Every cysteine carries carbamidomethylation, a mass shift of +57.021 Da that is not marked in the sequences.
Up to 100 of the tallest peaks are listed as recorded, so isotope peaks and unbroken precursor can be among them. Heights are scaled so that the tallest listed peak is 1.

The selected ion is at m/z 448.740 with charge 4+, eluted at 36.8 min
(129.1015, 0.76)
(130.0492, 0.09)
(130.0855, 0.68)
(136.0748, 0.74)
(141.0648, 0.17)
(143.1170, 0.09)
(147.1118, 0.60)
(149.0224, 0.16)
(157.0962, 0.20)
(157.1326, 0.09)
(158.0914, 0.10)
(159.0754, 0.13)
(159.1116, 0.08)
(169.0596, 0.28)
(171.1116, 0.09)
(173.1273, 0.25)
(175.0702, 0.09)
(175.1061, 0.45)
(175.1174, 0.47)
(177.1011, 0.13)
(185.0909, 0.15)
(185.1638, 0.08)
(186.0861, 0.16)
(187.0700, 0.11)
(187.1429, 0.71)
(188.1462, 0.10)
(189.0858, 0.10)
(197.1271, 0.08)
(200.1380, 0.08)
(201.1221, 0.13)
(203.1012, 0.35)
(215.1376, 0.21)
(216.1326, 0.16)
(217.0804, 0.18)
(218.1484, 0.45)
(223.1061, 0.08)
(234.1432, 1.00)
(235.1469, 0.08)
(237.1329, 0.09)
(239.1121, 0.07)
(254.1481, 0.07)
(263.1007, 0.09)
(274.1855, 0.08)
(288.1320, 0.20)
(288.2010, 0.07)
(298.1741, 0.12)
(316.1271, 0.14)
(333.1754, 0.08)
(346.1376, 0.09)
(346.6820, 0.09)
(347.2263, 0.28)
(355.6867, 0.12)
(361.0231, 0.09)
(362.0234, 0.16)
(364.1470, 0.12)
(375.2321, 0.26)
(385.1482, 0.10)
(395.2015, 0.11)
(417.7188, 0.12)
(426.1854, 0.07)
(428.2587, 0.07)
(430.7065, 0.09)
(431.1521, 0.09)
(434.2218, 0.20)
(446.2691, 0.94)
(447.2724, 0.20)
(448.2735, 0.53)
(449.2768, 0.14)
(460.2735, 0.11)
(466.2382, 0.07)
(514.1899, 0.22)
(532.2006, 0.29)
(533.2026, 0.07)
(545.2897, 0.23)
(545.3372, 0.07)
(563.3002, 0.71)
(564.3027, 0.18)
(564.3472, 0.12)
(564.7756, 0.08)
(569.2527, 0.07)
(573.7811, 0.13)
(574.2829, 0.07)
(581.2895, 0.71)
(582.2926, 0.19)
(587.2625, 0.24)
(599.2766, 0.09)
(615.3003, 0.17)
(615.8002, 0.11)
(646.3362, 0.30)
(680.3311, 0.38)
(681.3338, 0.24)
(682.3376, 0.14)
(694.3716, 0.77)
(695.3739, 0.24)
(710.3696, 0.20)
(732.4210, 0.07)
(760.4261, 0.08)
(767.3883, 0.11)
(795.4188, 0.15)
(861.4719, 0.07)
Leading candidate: ANVHTLTGHTNTVATVR (prob. 99%)
Calculated mass: 1790.9387 Da
Matched intensity: 17%
Observed mass: 1790.931 Da
Order not shown by the fragments: A1-N2, V3-H9
Explained peaks:
y1 +R: 175.1174
y2 +V: 274.1855
y3 +T: 375.2321
y4 +A: 446.2691
y5 +V: 545.3372
y7 +NT: 760.4261
y8 +T: 861.4719
b2 +AN: 186.0861
b9++: 466.2382
b11++ +TN: 573.7811
y4-H2O: 428.2587
y15-NH3++: 795.4188
b2-NH3: 169.0596
b11-H2O++: 564.7756
b12-H2O++: 615.3003
a2: 158.0914
y4 isotope: 447.2724
b11++ isotope: 574.2829
b12-H2O++ isotope: 615.8002
Apparently also in the isolation window: EGFDTISK [z=2] - y1 147.1118, b2 187.0700, y2 234.1432, y3 347.2263, y4 448.2735, y5 563.3002, y6 710.3696, y7 767.3883

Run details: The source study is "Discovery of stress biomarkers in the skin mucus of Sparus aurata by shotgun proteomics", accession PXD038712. Sample organism: Sparus aurata. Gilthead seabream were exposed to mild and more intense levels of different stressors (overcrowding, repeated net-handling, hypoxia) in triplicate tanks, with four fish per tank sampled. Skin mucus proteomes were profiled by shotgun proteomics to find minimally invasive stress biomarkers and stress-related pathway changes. Sample conditions: material: skin mucus; treatment: hypoxia. The peptides result from digestion with trypsin. Recorded on Q Exactive.